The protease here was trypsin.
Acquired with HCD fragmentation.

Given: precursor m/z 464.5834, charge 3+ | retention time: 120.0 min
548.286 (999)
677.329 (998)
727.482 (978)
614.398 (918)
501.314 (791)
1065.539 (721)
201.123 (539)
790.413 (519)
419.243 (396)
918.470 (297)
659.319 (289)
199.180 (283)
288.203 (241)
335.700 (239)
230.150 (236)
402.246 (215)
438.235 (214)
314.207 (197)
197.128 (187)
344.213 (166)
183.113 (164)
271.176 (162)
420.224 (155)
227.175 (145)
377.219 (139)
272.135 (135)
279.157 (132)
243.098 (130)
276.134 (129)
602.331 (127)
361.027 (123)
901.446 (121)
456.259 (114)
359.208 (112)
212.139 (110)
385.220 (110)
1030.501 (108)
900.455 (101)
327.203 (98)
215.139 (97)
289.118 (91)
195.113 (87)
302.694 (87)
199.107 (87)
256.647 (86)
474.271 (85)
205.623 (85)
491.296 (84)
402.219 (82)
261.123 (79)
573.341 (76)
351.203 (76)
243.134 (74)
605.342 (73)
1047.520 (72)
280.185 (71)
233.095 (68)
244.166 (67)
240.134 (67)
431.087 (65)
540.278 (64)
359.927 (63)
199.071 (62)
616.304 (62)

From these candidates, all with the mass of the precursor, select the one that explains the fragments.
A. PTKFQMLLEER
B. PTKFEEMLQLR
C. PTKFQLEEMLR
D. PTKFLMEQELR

C, which is PTKFQLEEMLR.

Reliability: secure
Peaks accounted for:
mz,ion
199.107,b2
212.139,int(TK-H2O)
215.139,int(LE-CO)
230.150,int(TK)
243.134,int(LE)
271.176,y2-NH3
276.134,int(FQ)
288.203,y2
327.203,b3
359.208,int(TKF-H2O)
377.219,int(TKF)
402.219,y3-NH3
419.243,y3
456.259,b4-H2O
474.271,b4
548.286,y4
602.331,b5
659.319,y5-H2O
677.329,y5
790.413,y6
900.455,y7-H2O
901.446,y7-NH3
918.470,y7
1047.520,y8-H2O
1065.539,y8
Further peaks fit a co-eluting peptide: SIILVLNR (2+), giving b2 201.123, b3 314.207, y3 402.246, y4 501.314, y5 614.398, y6 727.482